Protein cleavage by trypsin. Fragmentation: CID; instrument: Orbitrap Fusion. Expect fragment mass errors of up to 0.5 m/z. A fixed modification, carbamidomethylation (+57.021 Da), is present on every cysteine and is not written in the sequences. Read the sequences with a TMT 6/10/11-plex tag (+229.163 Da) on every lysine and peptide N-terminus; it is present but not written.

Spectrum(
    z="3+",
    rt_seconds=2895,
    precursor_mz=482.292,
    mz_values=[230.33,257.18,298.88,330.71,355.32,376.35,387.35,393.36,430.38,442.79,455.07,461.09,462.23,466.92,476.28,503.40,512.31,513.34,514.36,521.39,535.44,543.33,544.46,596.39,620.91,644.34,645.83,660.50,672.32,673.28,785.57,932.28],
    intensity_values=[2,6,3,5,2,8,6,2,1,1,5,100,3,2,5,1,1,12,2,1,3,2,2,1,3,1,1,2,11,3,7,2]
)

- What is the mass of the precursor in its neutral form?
  That works out to 1443.854 Da: (m/z − 1.00728) × 3.

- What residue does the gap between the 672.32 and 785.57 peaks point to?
  The spacing of 113.25 matches leucine or isoleucine (L/I), whose residue mass is 113.08.

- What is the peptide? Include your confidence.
  SILEIM[+15.9949]HK - very strong

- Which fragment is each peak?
  y2+ 513.34
b4+ 672.32
y1+ 376.35
b5+ 785.57
y2++ 257.18
y4++ 387.35
y3++ 330.71
b4+ 13C 673.28
b7++ 535.44
b6++ 466.92
y2+ 13C 514.36

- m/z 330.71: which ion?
  The ion y3++ gives the peak at m/z 330.71; it corresponds to the last 3 residues (MHK), charge 2+.

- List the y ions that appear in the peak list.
  y1, y2, y3 and y4.

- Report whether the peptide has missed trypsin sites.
  No missed sites.